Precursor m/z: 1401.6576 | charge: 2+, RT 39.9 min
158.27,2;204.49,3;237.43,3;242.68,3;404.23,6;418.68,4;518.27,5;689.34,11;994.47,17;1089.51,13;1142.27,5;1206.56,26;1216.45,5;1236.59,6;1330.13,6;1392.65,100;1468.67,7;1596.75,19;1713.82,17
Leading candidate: SGPYGQTFRPDNFVFGQSGAGNNWAK (90%)
PTMs: none | Formula: C126H176N36O38 | Explained intensity: 85% | Backbone bonds with an ion: 7 of 25 | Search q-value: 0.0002
Peak identities:
ion	m/z
y3	404.23
y4	518.27
y6	689.34
y11	1089.51
y12	1236.59
y15	1596.75
b9	994.47
b11	1206.56
b15	1713.82
precursor-H2O^2+	1392.65

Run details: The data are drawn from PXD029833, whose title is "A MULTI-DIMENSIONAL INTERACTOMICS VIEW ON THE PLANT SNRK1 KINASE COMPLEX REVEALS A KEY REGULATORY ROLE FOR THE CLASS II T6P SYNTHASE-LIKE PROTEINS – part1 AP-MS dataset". The sample originates from Arabidopsis thaliana. Proteins were digested with trypsin.